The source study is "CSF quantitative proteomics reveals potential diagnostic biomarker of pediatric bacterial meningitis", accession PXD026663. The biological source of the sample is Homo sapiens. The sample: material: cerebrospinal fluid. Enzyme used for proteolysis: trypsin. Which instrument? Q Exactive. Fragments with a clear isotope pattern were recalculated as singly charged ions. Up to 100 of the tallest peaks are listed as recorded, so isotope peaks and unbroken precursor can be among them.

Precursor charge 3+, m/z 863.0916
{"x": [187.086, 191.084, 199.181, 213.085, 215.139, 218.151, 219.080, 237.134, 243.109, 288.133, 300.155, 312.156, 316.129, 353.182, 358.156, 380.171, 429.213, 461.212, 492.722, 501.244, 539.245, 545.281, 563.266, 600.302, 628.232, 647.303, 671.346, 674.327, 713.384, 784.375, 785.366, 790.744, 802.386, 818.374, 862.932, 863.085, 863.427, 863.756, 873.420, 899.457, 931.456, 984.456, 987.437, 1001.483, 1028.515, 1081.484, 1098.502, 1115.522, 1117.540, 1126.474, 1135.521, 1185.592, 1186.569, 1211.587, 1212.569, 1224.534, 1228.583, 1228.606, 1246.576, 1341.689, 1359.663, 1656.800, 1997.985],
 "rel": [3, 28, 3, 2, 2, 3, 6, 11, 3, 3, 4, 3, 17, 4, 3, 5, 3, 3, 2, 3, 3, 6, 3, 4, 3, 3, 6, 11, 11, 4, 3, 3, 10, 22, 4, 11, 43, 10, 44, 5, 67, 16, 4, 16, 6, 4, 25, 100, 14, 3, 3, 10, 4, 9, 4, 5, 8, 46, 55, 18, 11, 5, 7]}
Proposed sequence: SMGGKEDLIWELLNQAQEH(cam)FGK, probability 65%; or none of these, probability 35%
Observed mass: 2586.253 Da
Identified fragments: 191.084 (a2) | 219.080 (b2) | 243.109 (internal NQ) | 288.133 (internal WE-CO) | 316.129 (internal WE) | 429.213 (internal IWE) | 461.212 (b5) | 492.722 (y8-NH3^2) | 501.244 (y8^2) | 545.281 (y4) | 671.346 (y11^2) | 674.327 (y5) | 784.375 (y6-H2O) | 785.366 (y6-NH3) | 802.386 (y6) | 818.374 (b8) | 873.420 (y7) | 931.456 (b9) | 984.456 (y8-NH3) | 1001.483 (y8) | 1098.502 (y9-NH3) | 1115.522 (y9) | 1117.540 (b10) | 1211.587 (y10-NH3) | 1212.569 (b21-NH3^2) | 1228.606 (y10) | 1246.576 (b11) | 1341.689 (y11) | 1359.663 (b12) | 1656.800 (y13) | 1997.985 (y16)